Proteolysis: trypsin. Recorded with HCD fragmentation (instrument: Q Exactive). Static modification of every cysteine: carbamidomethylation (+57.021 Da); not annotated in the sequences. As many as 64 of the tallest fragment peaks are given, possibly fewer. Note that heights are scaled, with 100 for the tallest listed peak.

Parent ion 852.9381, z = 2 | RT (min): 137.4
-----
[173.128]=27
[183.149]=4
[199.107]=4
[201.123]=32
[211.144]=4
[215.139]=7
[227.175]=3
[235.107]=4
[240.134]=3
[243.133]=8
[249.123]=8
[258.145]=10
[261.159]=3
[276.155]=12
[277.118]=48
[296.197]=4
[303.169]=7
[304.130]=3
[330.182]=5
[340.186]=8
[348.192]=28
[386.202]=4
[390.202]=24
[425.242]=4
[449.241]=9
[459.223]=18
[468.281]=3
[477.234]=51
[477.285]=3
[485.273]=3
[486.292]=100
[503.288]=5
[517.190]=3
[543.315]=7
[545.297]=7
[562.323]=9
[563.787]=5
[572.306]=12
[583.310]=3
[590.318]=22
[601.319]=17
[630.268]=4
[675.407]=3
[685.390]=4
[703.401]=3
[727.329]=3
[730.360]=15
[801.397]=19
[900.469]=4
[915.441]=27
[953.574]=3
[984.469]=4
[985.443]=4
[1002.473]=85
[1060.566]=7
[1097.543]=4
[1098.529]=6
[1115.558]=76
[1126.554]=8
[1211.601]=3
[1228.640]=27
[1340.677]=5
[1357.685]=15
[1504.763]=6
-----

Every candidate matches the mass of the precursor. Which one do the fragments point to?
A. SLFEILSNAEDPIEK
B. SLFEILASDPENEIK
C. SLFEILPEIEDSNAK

A
Matching the b and y ions to the spectrum gives 16 for A, 11 for B and 10 for C.

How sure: high
Peak labels: 173.128 -> a2+ | 183.149 -> internal PI-CO | 201.123 -> b2+ | 211.144 -> internal PI | 215.139 -> internal EI-CO | 227.175 -> internal IL | 243.133 -> internal EI | 249.123 -> internal FE-CO | 258.145 -> y2-H2O+ | 261.159 -> internal LF | 276.155 -> y2+ | 277.118 -> internal FE | 330.182 -> b3-H2O+ | 340.186 -> internal PIE | 348.192 -> b3+ | 386.202 -> internal LSNA | 390.202 -> internal LFE | 449.241 -> a4+ | 459.223 -> b4-H2O+ | 468.281 -> y4-H2O+ | 477.234 -> b4+ | 486.292 -> y4+ | 503.288 -> internal LFEI | 562.323 -> a5+ | 572.306 -> b5-H2O+ | 583.310 -> y5-H2O+ | 590.318 -> b5+ | 601.319 -> y5+ | 675.407 -> a6+ | 685.390 -> b6-H2O+ | 703.401 -> b6+ | 730.360 -> y6+ | 801.397 -> y7+ | 915.441 -> y8+ | 984.469 -> y9-H2O+ | 985.443 -> y9-NH3+ | 1002.473 -> y9+ | 1097.543 -> y10-H2O+ | 1098.529 -> y10-NH3+ | 1115.558 -> y10+ | 1228.640 -> y11+ | 1357.685 -> y12+ | 1504.763 -> y13+